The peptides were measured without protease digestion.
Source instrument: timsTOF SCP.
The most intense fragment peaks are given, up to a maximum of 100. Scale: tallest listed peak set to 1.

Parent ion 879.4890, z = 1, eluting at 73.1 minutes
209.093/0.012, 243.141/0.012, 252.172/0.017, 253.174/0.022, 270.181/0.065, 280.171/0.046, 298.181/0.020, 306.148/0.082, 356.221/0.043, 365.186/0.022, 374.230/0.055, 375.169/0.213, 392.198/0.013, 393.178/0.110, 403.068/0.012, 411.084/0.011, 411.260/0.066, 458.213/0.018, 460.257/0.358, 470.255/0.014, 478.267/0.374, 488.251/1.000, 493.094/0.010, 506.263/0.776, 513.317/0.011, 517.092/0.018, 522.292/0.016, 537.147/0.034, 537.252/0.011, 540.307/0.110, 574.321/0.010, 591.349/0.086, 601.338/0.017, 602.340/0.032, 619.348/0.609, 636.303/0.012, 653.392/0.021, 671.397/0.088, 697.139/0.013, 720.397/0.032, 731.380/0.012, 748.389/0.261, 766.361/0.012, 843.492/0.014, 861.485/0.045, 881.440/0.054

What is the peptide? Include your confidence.
1. [Gln->pyro-Glu]-QPPSILEI [high]

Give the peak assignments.
209.093,b2
280.171,internal PSI-H2O
298.181,internal PSI
306.148,b3
356.221,y3-H2O
365.186,a4
374.230,y3
375.169,b4-H2O
393.178,b4
411.260,internal PSIL
478.267,a5
488.251,b5-H2O
506.263,b5
540.307,internal PSILE
591.349,a6
601.338,b6-H2O
619.348,b6
653.392,y6-H2O
671.397,y6
720.397,a7
748.389,b7

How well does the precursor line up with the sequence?
The mass error is +7.7 ppm, as the calculated m/z is 879.4822.

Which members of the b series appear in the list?
b2, b3, b4, b5, b6 and b7.